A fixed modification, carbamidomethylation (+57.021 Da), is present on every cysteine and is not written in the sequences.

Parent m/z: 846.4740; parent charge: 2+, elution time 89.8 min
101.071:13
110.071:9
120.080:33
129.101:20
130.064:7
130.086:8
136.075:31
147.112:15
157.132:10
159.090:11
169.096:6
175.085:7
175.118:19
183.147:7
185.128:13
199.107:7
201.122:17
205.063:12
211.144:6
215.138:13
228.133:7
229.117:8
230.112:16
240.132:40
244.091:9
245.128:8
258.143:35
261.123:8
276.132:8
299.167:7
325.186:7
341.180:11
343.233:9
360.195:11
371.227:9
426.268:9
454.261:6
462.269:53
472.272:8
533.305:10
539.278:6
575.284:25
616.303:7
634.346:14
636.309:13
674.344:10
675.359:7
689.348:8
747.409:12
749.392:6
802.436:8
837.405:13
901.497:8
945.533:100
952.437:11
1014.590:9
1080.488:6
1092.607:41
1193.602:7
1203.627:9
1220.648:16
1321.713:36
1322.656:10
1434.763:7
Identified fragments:
101.071 immonium Q
120.080 immonium F
129.101 y1-18
130.086 y1-17
147.112 y1
169.096 AP internal
199.107 PT internal
201.122 y2-17
215.138 IT internal
230.112 TQ internal
240.132 b3-18
245.128 FP internal
258.143 b3
276.132 QF internal
343.233 a4
371.227 b4
454.261 b5-18
462.269 y4
472.272 b5
533.305 y5
634.346 y6
747.409 b7
945.533 y9
1092.607 y10
1203.627 y11-17
1220.648 y11
1321.713 y12
1434.763 y13
Best match: GSIITQFPTITAPFAK (confidence 99%)
Modified residues: none
Elemental formula: C80H126N18O22
Theoretical neutral mass: 1690.9294 Da
Precursor error: +2.4 ppm
Cleavages seen: 9 of 15
From protein: Uncharacterized protein (AXG93_673s1520, A0A176WKU8)
Location: 358-373

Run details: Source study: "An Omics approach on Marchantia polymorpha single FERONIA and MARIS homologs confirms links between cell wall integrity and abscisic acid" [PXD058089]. Sample source (organism): Marchantia polymorpha. Sample details: run type: fraction series; material: thallus with rhizoids; pooled conditions: Tak-1, Tak-2, Mpfer-1, Mpmri-1; extract: strong cation exchange fractionation; fraction: SCX fraction 7. The sample was digested using trypsin. Recorded with HCD fragmentation (instrument: Q Exactive Plus).